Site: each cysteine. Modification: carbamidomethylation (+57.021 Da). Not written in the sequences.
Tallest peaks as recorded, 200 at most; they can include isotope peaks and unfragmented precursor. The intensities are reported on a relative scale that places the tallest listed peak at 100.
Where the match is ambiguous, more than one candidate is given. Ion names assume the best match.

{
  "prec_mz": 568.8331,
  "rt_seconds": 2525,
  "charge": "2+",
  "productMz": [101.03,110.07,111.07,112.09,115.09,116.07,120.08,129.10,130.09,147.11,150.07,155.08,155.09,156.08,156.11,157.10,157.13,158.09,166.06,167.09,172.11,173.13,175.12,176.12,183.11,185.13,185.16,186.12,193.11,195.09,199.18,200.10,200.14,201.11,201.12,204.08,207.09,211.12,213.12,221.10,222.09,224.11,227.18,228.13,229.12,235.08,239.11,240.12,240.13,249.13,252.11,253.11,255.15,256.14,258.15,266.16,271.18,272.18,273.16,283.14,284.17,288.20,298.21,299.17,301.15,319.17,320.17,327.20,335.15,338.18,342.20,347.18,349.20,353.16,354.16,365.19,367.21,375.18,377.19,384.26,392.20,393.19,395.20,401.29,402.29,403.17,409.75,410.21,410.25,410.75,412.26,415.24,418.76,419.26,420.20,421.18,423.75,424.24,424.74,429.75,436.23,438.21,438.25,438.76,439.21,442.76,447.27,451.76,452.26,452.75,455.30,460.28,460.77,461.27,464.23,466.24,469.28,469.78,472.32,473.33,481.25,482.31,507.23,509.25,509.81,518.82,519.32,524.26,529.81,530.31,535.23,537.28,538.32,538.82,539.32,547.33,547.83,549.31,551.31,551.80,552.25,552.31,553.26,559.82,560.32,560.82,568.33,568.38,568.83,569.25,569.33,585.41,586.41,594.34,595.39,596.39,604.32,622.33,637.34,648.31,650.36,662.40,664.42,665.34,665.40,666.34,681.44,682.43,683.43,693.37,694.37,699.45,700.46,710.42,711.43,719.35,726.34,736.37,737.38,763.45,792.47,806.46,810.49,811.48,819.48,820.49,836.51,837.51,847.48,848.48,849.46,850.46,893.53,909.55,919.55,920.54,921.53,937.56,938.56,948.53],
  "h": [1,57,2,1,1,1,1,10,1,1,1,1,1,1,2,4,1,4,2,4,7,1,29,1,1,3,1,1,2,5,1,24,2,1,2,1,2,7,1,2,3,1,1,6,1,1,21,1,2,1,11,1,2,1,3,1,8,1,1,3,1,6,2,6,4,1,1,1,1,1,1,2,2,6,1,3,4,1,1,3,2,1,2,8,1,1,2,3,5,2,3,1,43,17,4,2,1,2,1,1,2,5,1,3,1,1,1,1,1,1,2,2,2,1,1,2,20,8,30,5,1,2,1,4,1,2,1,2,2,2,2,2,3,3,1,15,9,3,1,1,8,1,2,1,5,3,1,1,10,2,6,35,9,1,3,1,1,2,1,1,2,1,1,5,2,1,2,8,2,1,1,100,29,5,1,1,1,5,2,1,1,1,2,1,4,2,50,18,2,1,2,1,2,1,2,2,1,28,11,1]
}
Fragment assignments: y6 = 699.45; imm(H) = 110.07; y7 = 836.51; y7++ = 418.76; y5 = 585.41; y4 = 472.32; y1 = 175.12; y6 M+1 = 700.46; y8 = 937.56; b2 = 200.10; int. TH = 239.11; y8++ = 469.28; y7 M+1 = 837.51; y7++ M+1 = 419.26; y8 M+1 = 938.56; int. HN = 252.11; precursor++ = 568.83; y5 M+1 = 586.41; y6-NH3 = 682.43; y8++ M+1 = 469.78; b5 = 552.25; y2-NH3 = 271.18; y3 = 401.29; a2 = 172.11; int. TH-CO = 211.12; y2 = 288.20; int. NI = 228.13; int. THN = 353.16; int. NIA = 299.17; precursor++ M+1 = 569.33; y7-NH3++ = 410.25; b4 = 438.21; precursor-NH3++ = 560.32; b7 = 736.37; b6 = 665.34; y4 M+1 = 473.33; b4-H2O = 420.20; y1-NH3 = 158.09; y7-NH3 = 819.48; b3 = 301.15; int. NIAL = 412.26; precursor-NH3++ M+1 = 560.82; a4 = 410.21; y3-NH3 = 384.26; int. HNI = 365.19; b3-H2O = 283.14; int. IA = 185.13; int. TH-H2O = 221.10; b5-NH3 = 535.23; y8-H2O++ = 460.28; y6-NH3 M+1 = 683.43; int. HNIA = 436.23; y8-NH3++ = 460.77; a5 = 524.26; y8-NH3 = 920.54; y8-H2O = 919.55; int. NI-CO = 200.14; y9++ = 518.82; y4-NH3 = 455.30; int. IAL = 298.21; b8 = 849.46; y7-NH3++ M+1 = 410.75; y7-NH3 M+1 = 820.49; b5 M+1 = 553.26; b7 M+1 = 737.38; int. THNI = 466.24; int. VT = 201.12; imm(H) M+1 = 111.07; a3 = 273.16; int. THN-H2O = 335.15; int. VT-CO = 173.13; int. TH M+1 = 240.12; b2 M+1 = 201.11; precursor-H2O++ = 559.82; imm(R-NH3) = 112.09; int. LL-CO = 199.18; y8-NH3++ M+1 = 461.27; int. LL = 227.18; b7-NH3 = 719.35; int. IA-CO = 157.13; b6 M+1 = 666.34; y1 M+1 = 176.12; b6-NH3 = 648.31; int. HN-CO = 224.11; b1 = 101.03; y3 M+1 = 402.29; b8 M+1 = 850.46; int. VTH = 338.18; int. VTH-H2O = 320.17; y9-H2O++ = 509.81; int. HN M+1 = 253.11; y9++ M+1 = 519.32; a6 = 637.34; int. THN M+1 = 354.16; b4 M+1 = 439.21; y2-NH3 M+1 = 272.18; int. VT-H2O = 183.11
Best hit: [Carbamyl]-GVTHNIALLR - 0.99
Modifications: carbamylation on the N-terminus | Calculated mass: 1135.6462 Da | Intensity explained: 80% | Residues the ladder does not order: none

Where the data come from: The sample comes from Homo sapiens. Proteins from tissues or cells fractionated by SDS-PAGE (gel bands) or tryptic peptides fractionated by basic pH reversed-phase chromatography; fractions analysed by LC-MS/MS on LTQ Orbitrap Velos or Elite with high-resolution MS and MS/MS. Sample conditions: clinical group: histologically normal; time: adult; material: kidney; extract: basic reversed-phase peptide fractionation; method: basic reversed-phase fractionation, LTQ Orbitrap Velos; fraction: 17. For digestion, trypsin was used. Frag. method: HCD.